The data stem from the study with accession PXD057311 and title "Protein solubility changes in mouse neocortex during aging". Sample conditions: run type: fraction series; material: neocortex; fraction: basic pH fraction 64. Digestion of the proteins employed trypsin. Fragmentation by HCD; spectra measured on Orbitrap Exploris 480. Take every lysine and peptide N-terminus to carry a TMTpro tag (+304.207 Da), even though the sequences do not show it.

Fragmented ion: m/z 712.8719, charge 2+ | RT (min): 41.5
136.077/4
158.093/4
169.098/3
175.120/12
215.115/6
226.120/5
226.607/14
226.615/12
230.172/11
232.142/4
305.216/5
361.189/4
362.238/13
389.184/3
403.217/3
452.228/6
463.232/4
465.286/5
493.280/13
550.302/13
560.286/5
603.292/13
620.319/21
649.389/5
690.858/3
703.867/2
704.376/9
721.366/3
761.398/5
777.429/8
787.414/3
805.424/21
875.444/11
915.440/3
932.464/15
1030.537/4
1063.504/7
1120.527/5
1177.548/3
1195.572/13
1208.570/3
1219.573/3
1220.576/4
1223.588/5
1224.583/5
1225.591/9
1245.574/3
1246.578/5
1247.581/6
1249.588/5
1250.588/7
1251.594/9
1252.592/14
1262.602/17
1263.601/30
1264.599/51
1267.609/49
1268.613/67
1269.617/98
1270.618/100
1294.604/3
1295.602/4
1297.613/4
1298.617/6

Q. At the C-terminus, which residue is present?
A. It is arginine (R).

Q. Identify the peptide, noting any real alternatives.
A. GMGPGTPAGYGR
Certainty: firm, 99%

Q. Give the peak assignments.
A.
136.077 imm. Y
158.093 y1-NH3
175.120 y1
215.115 y2-NH3
226.120 internal PAG
232.142 y2
305.216 cleaved tag
361.189 y7²⁺
362.238 b1
389.184 internal PAGY
452.228 y4
465.286 a2
493.280 b2
550.302 b3
603.292 y6-NH3
620.319 y6
703.867 p-H2O²⁺
704.376 b5
721.366 y7
777.429 a6
787.414 b6-H2O
805.424 b6
875.444 y9
915.440 y10-NH3
932.464 y10
1030.537 b9
1063.504 y11

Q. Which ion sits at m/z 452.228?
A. The signal at m/z 452.228 is annotated y4: the last 4 residues (GYGR), charge 1+.